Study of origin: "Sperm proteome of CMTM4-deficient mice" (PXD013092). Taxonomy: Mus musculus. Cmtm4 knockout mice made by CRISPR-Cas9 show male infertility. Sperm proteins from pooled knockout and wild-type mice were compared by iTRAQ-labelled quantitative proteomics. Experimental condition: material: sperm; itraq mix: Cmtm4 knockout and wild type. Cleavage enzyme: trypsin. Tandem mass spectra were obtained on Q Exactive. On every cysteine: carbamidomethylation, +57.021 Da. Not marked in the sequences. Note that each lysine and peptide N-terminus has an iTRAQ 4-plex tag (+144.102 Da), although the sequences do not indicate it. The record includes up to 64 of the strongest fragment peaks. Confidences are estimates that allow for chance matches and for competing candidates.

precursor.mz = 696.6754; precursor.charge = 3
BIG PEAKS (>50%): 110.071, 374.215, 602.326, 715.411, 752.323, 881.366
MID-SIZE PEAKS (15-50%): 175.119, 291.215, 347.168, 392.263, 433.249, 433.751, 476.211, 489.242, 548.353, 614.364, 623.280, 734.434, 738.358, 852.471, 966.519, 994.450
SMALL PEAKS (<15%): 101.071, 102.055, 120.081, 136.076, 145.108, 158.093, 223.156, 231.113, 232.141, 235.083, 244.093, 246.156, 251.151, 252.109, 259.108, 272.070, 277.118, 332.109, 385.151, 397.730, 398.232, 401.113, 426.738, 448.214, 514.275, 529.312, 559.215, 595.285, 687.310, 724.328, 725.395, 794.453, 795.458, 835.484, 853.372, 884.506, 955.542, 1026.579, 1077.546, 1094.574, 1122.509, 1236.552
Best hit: SDEFEEIQNHIIDQAR (firm)
Molecular formula: C86[13C]3H138N25[15N]O32 | Precursor error: +0.1 ppm | Bond coverage: 15 of 15 | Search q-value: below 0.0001 | Precursor neutral mass: 2087.004 Da
Peak identities:
| m/z | ion |
|---|---|
| 101.071 | imm. Q |
| 102.055 | imm. E |
| 110.071 | imm. H |
| 120.081 | imm. F |
| 145.108 | intact tag |
| 158.093 | y1-17 |
| 175.119 | y1 |
| 223.156 | internal-HI-28 |
| 232.141 | b1 |
| 244.093 | internal-DQ |
| 246.156 | y2 |
| 251.151 | internal-HI |
| 252.109 | internal-NH |
| 259.108 | internal-EF-18 |
| 277.118 | internal-EF |
| 347.168 | b2 |
| 374.215 | y3 |
| 426.738 | y7^2 |
| 448.214 | a3 |
| 476.211 | b3 |
| 489.242 | y4 |
| 595.285 | a4 |
| 602.326 | y5 |
| 623.280 | b4 |
| 687.310 | b10^2 |
| 715.411 | y6 |
| 724.328 | a5 |
| 752.323 | b5 |
| 852.471 | y7 |
| 853.372 | a6 |
| 881.366 | b6 |
| 966.519 | y8 |
| 994.450 | b7 |
| 1077.546 | y9-17 |
| 1094.574 | y9 |
| 1122.509 | b8 |
| 1236.552 | b9 |